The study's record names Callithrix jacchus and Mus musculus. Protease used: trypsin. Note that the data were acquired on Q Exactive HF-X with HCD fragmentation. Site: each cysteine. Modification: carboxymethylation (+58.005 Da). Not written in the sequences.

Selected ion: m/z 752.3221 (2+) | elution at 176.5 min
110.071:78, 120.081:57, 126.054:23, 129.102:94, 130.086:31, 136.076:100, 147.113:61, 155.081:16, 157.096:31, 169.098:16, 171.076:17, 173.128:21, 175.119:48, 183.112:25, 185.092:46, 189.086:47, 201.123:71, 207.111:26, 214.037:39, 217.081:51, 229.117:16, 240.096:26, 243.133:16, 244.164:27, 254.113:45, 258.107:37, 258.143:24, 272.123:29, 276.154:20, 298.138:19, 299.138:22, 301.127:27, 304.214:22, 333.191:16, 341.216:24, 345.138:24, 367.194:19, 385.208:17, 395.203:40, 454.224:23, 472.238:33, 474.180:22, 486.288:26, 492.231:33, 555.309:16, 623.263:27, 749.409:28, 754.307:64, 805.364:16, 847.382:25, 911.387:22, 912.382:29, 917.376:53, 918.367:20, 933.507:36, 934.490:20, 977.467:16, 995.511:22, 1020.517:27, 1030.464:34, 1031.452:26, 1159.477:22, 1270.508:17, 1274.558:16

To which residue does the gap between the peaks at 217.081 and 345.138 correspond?
For a gap of 128.057, the match is glutamine (Q), with residue mass 128.059.

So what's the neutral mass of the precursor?
The value is 1502.630 Da, the product of (m/z − 1.00728) and 2.

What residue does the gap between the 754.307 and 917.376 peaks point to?
A residue mass of 163.063, that of tyrosine (Y), matches the observed gap of 163.069.

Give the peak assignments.
129.10 -> y1-H2O+, 130.09 -> y1-NH3+, 136.08 -> imm. Y, 147.11 -> y1+, 189.09 -> a2+, 217.08 -> b2+, 258.14 -> y2-H2O+, 276.15 -> y2+, 345.14 -> b3+, 474.18 -> b4+, 492.23 -> y4+, 623.26 -> y5+, 754.31 -> y6+, 917.38 -> y7+, 1030.46 -> y8+, 1270.51 -> y10-NH3+

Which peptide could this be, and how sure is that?
1. SEQELYMMSEEK (prob. 0.99)

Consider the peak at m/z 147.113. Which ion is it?
The identity of the m/z 147.113 peak is y1+: the last residue (K), charge 1+.

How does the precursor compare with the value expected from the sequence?
The theoretical m/z is 752.3207, which gives an error of +1.8 ppm.

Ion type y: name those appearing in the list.
y1, y2, y4, y5, y6, y7 and y8.

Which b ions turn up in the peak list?
b2, b3 and b4.